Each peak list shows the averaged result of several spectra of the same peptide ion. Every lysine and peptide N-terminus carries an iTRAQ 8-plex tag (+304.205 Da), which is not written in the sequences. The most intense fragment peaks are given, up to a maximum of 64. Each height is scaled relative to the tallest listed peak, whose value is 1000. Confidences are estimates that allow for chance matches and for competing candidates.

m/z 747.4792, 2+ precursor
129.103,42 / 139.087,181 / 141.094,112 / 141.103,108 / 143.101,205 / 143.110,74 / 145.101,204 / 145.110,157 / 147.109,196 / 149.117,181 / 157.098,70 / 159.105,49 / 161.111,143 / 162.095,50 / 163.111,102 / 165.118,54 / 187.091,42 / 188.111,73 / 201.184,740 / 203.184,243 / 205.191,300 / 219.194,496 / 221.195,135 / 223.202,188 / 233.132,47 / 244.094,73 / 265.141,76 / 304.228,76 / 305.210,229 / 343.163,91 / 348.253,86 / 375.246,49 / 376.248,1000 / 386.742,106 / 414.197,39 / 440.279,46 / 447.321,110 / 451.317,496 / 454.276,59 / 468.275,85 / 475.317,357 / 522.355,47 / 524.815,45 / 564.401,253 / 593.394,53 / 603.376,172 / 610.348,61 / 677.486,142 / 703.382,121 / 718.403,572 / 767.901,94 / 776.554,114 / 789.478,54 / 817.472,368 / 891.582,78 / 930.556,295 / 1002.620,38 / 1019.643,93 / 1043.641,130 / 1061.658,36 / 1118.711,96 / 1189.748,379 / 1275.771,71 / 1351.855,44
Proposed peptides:
1. AVQDVILK (confidence 0.99)
Modified residues: only the fixed ones
Molecular formula: C54[13C]14H120N16[15N]2O18
Intensity explained: 46%
Protein: Bifunctional aldehyde-alcohol dehydrogenase AdhE (adhE, P0A9Q7)
Protein positions: 281-288
Species: Escherichia coli
Stretches of unproven order: none
Interpreted peaks:
129.103,42 <unknown> / 139.087,181 <unknown> / 141.094,112 <unknown> / 141.103,108 <unknown> / 143.101,205 <unknown> / 143.110,74 <unknown> / 145.101,204 <unknown> / 145.110,157 <unknown> / 147.109,196 <unknown> / 149.117,181 <unknown> / 157.098,70 <unknown> / 159.105,49 <unknown> / 161.111,143 <unknown> / 162.095,50 <unknown> / 163.111,102 <unknown> / 165.118,54 <unknown> / 187.091,42 <unknown> / 188.111,73 <unknown> / 201.184,740 <unknown> / 203.184,243 <unknown> / 205.191,300 <unknown> / 219.194,496 <unknown> / 221.195,135 <unknown> / 223.202,188 <unknown> / 233.132,47 <unknown> / 244.094,73 <int. QD> / 265.141,76 <unknown> / 304.228,76 <unknown> / 305.210,229 <intact tag> / 343.163,91 <int. VQD> / 348.253,86 <a1> / 375.246,49 <unknown> / 376.248,1000 <b1> / 386.742,106 <unknown> / 414.197,39 <unknown> / 440.279,46 <unknown> / 447.321,110 <a2> / 451.317,496 <y1> / 454.276,59 <unknown> / 468.275,85 <unknown> / 475.317,357 <b2> / 522.355,47 <unknown> / 524.815,45 <unknown> / 564.401,253 <y2> / 593.394,53 <unknown> / 603.376,172 <b3> / 610.348,61 <unknown> / 677.486,142 <y3> / 703.382,121 <unknown> / 718.403,572 <b4> / 767.901,94 <unknown> / 776.554,114 <y4> / 789.478,54 <a5> / 817.472,368 <b5> / 891.582,78 <y5> / 930.556,295 <b6> / 1002.620,38 <y6-NH3> / 1019.643,93 <y6> / 1043.641,130 <b7> / 1061.658,36 <unknown> / 1118.711,96 <y7> / 1189.748,379 <unknown> / 1275.771,71 <unknown> / 1351.855,44 <unknown>

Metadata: The biological source of the sample is Escherichia coli. The technique used to fragment the peptides was HCD.